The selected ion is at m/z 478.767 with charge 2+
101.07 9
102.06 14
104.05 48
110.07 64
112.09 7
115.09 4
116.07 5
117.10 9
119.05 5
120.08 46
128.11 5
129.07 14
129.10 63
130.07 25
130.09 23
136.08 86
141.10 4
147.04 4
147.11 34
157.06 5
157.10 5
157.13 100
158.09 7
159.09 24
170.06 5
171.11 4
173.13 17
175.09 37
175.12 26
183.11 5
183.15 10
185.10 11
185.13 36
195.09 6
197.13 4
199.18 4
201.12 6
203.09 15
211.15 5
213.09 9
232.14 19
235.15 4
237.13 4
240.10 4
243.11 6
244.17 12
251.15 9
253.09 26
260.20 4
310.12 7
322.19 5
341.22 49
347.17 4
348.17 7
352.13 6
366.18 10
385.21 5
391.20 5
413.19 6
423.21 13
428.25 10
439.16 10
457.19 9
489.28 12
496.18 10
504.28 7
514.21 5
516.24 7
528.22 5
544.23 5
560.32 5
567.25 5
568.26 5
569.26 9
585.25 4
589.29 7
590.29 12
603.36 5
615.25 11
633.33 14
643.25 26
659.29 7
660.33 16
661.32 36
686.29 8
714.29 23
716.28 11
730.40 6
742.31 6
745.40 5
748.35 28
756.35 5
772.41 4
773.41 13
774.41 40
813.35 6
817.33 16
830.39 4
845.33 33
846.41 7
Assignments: 147.11 y1 | 244.17 y2 | 341.22 y3 | 772.41 y7 | 185.13 b2 | 129.10 y1-H2O | 130.09 y1-NH3 | 157.13 a2
ID: AIIAC[+57.0215]SPPK, 95%
Molecular formula: C42H73N11O12S
Calculated monoisotopic mass: 955.5161 Da
Intensity explained: 22%
Cleavages seen: 4 of 8
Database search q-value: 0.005
Observed mass: 955.519 Da
Residues the ladder does not order: A1-I2, I3-S6

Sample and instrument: Sample from Bombyx mori. The sample: material: whole animal; time: egg, freshly laid (white); stage: egg. The digest was prepared with trypsin. Tandem mass spectra were obtained on Orbitrap Exploris 480 by means of HCD fragmentation.